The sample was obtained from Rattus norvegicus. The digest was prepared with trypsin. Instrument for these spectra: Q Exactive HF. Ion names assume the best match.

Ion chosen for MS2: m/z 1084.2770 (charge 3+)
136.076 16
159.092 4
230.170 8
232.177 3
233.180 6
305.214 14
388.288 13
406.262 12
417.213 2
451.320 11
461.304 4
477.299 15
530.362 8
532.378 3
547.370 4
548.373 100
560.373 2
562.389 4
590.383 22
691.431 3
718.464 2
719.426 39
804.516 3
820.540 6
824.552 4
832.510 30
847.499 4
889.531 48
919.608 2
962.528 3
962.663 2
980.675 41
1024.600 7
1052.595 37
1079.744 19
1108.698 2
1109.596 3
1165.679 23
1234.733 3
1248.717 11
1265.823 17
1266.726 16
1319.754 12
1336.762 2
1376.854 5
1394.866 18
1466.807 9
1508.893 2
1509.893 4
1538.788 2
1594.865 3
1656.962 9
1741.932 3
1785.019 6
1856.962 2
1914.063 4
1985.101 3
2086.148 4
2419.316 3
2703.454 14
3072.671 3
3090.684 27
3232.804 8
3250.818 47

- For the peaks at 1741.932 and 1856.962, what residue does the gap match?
  The gap comes to 115.030. The residue that fits is aspartate (D), residue mass 115.027.

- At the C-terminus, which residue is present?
  Lysine, symbol K.

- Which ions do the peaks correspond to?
  y2 548.373
b6 889.531
precursor 3250.818
y3 980.675
b4 719.426
b7 1052.595
b5 832.510
b8 1165.679
b3 590.383
y4 1079.744
y6 1394.866
y5 1265.823
b9 1266.726
imm Y 136.076
b2 477.299
cleaved tag 305.214
b18 2703.454
b10-H2O 1319.754
b1 406.262
y1 451.320
b9-H2O 1248.717
y8 1656.962
b11 1466.807
y2-H2O 530.362
a7 1024.600
y9 1785.019
y6-H2O 1376.854
y7 1509.893
imm W 159.092
a3 562.389
y12 2086.148
y10 1914.063
int EWVK(+304.21) 847.499
int VK(+304.21) 532.378
b13 1741.932
b12 1594.865
y15 2419.316
a5 804.516
y11 1985.101
a4 691.431
b14 1856.962
y3-H2O 962.663

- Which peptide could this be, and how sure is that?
  (+304.21)-TAIELGYLTAEQFDEWVK(+304.21)PK(+304.21)
How sure: 99%

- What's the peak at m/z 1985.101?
  The peak at m/z 1985.101 is assigned to y11, which represents the last 11 residues (AEQFDEWVKPK), charge 1+.

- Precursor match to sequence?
  Compared with the calculated m/z (1084.2775), the error amounts to -0.5 ppm.

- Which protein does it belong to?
  Fumarate hydratase, mitochondrial (Fh, P14408), residues 482 to 501.

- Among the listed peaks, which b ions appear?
  b1, b2, b3, b4, b5, b6, b7, b8, b9, b11, b12, b13, b14 and b18.